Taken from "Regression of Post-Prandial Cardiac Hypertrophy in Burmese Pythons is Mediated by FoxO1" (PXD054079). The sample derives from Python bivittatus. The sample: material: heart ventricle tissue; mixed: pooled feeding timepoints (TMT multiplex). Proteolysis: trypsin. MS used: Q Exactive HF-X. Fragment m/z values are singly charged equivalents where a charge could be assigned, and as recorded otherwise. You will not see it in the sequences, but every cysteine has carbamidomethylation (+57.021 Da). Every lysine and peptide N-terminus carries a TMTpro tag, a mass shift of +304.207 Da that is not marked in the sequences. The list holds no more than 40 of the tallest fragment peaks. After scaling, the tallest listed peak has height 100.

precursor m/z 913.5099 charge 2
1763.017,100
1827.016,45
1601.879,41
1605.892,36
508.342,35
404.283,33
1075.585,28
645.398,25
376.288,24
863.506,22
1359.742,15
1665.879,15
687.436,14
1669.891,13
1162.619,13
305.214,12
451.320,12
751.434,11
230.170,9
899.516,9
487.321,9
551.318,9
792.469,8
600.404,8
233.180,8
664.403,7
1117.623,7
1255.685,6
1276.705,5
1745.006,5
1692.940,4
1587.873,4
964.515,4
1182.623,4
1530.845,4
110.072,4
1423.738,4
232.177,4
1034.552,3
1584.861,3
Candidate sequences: {"VM[+15.9949]LSPDAFHGK": "high"}
Modified residues: oxidation on M2; Formula: C70[13C]14H134N16[15N]4O22S; Precursor mass error: -0.0 ppm; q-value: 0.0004; Source protein: 2,4-dienoyl-CoA reductase [(3E)-enoyl-CoA-producing], mitochondrial (DECR1, A0A9F2RAS1); Neutral mass: 1825.005 Da; Order not shown by the fragments: P5-D6
Annotation: 451.320 (y1+), 508.342 (y2+), 645.398 (y3+), 792.469 (y4+), 863.506 (y5+), 1075.585 (y7+), 1162.619 (y8+), 404.283 (b1+), 551.318 (b2+), 664.403 (b3+), 751.434 (b4+), 1034.552 (b7+), 487.321 (b2-CH4SO+), 600.404 (b3-CH4SO+), 687.436 (b4-CH4SO+), 899.516 (b6-CH4SO+), 1117.623 (b8-CH4SO+), 376.288 (a1+), 110.072 (Imm-H), 305.214 (intact tag)